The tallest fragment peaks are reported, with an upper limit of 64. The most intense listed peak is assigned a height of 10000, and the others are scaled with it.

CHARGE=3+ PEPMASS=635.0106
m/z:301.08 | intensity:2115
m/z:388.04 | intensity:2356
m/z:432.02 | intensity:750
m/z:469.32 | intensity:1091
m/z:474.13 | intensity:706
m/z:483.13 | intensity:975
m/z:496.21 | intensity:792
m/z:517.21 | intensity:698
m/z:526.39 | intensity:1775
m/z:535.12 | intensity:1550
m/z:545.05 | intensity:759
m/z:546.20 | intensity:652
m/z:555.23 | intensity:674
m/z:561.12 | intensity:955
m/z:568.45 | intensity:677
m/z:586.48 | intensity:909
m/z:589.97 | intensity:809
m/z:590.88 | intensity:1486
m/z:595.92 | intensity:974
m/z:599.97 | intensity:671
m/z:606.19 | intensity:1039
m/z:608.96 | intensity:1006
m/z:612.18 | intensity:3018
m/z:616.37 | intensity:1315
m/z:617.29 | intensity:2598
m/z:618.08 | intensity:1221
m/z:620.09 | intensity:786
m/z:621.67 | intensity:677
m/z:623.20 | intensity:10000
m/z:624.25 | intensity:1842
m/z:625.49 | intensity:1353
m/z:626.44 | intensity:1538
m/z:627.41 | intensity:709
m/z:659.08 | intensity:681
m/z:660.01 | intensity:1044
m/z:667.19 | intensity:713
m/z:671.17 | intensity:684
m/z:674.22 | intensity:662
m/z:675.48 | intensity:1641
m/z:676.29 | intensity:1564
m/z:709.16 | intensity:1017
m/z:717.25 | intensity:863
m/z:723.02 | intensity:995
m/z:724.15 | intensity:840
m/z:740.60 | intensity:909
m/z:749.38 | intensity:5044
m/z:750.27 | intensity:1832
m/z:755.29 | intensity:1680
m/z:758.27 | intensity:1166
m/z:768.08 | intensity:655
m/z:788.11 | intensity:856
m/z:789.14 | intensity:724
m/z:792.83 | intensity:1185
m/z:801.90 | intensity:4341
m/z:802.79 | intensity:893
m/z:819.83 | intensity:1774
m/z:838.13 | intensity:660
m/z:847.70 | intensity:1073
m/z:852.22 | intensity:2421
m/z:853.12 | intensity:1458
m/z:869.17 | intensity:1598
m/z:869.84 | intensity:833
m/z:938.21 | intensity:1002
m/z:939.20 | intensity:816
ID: QLLINADGIIESTFSPGK [0.90]
Modified residues: none
Formula: C85H139N21O28
Calculated mass: 1902.0098 Da
Explained intensity: 29%
Measured neutral mass: 1902.010 Da
Stretches of unproven order: Q1-D7, G8-I9, S12-T13, P16-K18
Peak assignments:
ion	m/z
b(14)-H2O++	749.38
b(15)++	801.90
y(8)+	852.22
y(4)+	388.04
y(3)+	301.08
b(10)++	526.39
y(5)+	535.12
b(11)++	590.88
y(8)+ iso1	853.12
b(14)++	758.27
y(9)++	483.13
y(9)-H2O++	474.13
y(11)++	568.45

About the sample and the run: Proteins were digested with trypsin. Dissociation method: CID. Fragment masses are of low resolution, good to about 0.5 m/z.